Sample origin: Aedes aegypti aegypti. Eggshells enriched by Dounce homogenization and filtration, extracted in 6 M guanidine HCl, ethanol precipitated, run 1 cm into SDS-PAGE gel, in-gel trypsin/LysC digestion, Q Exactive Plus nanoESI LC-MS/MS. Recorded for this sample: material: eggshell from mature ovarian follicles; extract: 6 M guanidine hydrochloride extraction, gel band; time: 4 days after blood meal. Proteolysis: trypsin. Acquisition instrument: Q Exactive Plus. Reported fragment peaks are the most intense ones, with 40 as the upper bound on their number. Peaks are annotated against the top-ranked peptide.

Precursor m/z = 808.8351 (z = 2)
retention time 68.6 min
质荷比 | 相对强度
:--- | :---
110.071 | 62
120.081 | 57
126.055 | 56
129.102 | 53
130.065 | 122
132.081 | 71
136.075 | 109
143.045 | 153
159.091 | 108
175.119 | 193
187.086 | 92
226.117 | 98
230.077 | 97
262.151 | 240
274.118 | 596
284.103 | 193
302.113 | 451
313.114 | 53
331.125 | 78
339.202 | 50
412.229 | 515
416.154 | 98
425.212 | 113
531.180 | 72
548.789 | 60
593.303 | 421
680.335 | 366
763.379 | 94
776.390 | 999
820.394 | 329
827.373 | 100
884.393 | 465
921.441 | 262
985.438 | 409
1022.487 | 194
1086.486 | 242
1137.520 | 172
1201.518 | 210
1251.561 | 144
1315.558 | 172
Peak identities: 136.075: Y immonium, 159.091: W immonium, 175.119: y1+, 230.077: internal ND, 262.151: y2+, 274.118: a2+, 284.103: b2-H2O+, 302.113: b2+, 313.114: internal NDT-H2O, 331.125: internal NDT, 416.154: b3+, 425.212: y3+, 531.180: b4+, 593.303: y5+, 680.335: y6+, 820.394: y8-CH4SO+, 827.373: y7+, 884.393: y8+, 921.441: y9-CH4SO+, 985.438: y9+, 1022.487: y10-CH4SO+, 1086.486: y10+, 1137.520: y11-CH4SO+, 1201.518: y11+, 1251.561: y12-CH4SO+, 1315.558: y12+
Match: DWNDTTGM(ox)SPAYSR
Estimated confidence: almost certain, 99%
Lower-ranked matches: none close
PTMs: oxidation on M8
Elemental formula: C67H97N19O26S
Calculated mass: 1615.6573 Da
Precursor mass error: -1.0 ppm
Intensity explained: 70%
Bonds covered: 11 of 13
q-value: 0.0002
Precursor neutral mass: 1615.656 Da
Order taken from the database: D1-W2, P10-A11